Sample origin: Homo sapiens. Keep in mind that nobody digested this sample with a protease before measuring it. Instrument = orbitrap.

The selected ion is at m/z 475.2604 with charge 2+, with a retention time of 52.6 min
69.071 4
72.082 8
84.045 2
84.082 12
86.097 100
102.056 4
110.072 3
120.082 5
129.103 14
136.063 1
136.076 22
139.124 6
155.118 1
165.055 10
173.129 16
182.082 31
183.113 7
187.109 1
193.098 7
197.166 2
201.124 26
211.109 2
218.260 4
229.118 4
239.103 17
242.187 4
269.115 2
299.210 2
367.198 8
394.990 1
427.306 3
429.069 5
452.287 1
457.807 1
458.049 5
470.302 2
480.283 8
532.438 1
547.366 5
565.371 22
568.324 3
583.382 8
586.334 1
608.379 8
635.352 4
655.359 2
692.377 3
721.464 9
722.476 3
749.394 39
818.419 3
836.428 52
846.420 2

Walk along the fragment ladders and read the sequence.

The precursor ion (m/z 475.2604, charge 2+) has a neutral mass of 948.506 Da.

y series, read from the C-terminus, beginning at water plus a proton (19.018):
y1 182.082: +163.064 = Y
y2 269.115: +87.033 = S
y 635.352: +366.237 = an open gap
y 692.377: +57.025 = G
y 749.394: +57.017 = G
y 836.428: +87.034 = S
Taking the last y ion from MH+ leaves 113.09 = L/I

Reading from the N-terminal end, the b series starts at a proton (1.007):
b2 201.124: +200.117 = possibly L/I + S, or T + V (order not shown)
b 568.324: +367.200 = an open gap
MH+ - H2O - last b ion: 363.18 = an open gap

b 568.324 plus y 635.352 differs from the neutral mass plus two protons by 253.16 = possibly P + R (order not shown)
b 568.324 plus y 269.115 differs from the neutral mass plus two protons by 113.08 = L/I

Result: LSGG<gap 253.16>LSY, incomplete where a mass is shown. Leu and Ile weigh the same, so both are written L.

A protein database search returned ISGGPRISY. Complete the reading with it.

PR weighs 253.154, for the gap of 253.16.
The peptide's calculated mass is 948.503 Da.

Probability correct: 99%
Marked peaks: 86.097: L/I immonium, 136.076: Y immonium, 173.129: a2, 182.082: y1, 183.113: b2-H2O, 201.124: b2, 269.115: y2, 568.324: b6, 635.352: y5, 692.377: y6, 749.394: y7, 818.419: y8-H2O, 836.428: y8